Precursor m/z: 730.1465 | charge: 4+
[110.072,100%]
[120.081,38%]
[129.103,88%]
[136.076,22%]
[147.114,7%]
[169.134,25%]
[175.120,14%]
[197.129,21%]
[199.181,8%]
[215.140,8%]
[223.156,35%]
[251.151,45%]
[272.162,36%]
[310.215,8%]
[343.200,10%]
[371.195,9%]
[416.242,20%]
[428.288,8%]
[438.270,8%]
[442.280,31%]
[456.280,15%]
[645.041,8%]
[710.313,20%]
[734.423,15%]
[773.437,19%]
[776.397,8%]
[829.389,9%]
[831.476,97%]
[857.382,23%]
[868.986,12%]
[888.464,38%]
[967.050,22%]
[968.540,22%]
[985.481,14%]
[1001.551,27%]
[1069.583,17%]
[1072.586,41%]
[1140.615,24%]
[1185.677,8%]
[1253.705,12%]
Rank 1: HLTQDDFKPVLQELLATHPGLEFLR - 99%
PTMs: none
Formula: C134H209N35O38
Mass error: +2.4 ppm
Intensity explained: 65%
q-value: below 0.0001
Observed mass: 2916.557 Da
Order not fixed by the main ion series: H1-L2, T3-D6, P9-V10, L11-E13, G20-L24
Assigned peaks:
[110.072,100%] (H immonium)
[120.081,38%] (F immonium)
[129.103,88%] (unassigned)
[136.076,22%] (unassigned)
[147.114,7%] (unassigned)
[169.134,25%] (PV-CO internal)
[175.120,14%] (y1)
[197.129,21%] (PV internal)
[199.181,8%] (unassigned)
[215.140,8%] (LT internal)
[223.156,35%] (a2)
[251.151,45%] (b2)
[272.162,36%] (unassigned)
[310.215,8%] (PVL internal)
[343.200,10%] (LTQ internal)
[371.195,9%] (LQE internal)
[416.242,20%] (y7++)
[428.288,8%] (unassigned)
[438.270,8%] (PVLQ internal)
[442.280,31%] (unassigned)
[456.280,15%] (unassigned)
[645.041,8%] (y17+++)
[710.313,20%] (b6)
[734.423,15%] (y6)
[773.437,19%] (unassigned)
[776.397,8%] (b13++)
[829.389,9%] (a7)
[831.476,97%] (y7)
[857.382,23%] (b7)
[868.986,12%] (y15++)
[888.464,38%] (unassigned)
[967.050,22%] (y17++)
[968.540,22%] (y8)
[985.481,14%] (b8)
[1001.551,27%] (unassigned)
[1069.583,17%] (y9)
[1072.586,41%] (unassigned)
[1140.615,24%] (y10)
[1185.677,8%] (unassigned)
[1253.705,12%] (y11)

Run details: Digestion enzyme: trypsin. MS2 fragmentation method: HCD.